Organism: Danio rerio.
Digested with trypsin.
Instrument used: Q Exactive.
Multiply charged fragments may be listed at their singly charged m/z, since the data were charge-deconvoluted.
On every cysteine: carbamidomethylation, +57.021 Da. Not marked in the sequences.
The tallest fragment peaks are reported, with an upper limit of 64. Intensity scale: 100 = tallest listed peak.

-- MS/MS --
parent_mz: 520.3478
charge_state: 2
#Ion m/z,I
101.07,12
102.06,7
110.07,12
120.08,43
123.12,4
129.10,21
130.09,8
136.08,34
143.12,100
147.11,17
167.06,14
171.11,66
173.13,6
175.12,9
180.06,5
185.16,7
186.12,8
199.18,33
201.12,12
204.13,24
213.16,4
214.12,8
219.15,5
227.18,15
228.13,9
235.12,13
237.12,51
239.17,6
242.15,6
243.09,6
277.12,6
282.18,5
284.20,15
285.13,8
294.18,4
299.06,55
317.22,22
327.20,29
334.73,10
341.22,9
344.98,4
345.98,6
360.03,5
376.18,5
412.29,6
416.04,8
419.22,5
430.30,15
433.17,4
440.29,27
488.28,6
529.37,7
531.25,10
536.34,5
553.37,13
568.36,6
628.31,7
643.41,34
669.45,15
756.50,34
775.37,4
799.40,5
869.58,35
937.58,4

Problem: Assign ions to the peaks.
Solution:
ion	m/z
y1-18	129.10
y1-17	130.09
a2	143.12
y1	147.11
b2	171.11
y2-18	186.12
y2	204.13
b3	284.20
y3	317.22
int(LNV)	327.20
int(LLN)	341.22
y4-18	412.29
y4	430.30
int(VLLN)	440.29
y5	529.37
y6	643.41
y7	756.50
y8	869.58

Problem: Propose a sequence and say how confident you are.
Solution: AVLLNVLIGK
Match probability: 99%

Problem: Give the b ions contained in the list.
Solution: b2 and b3.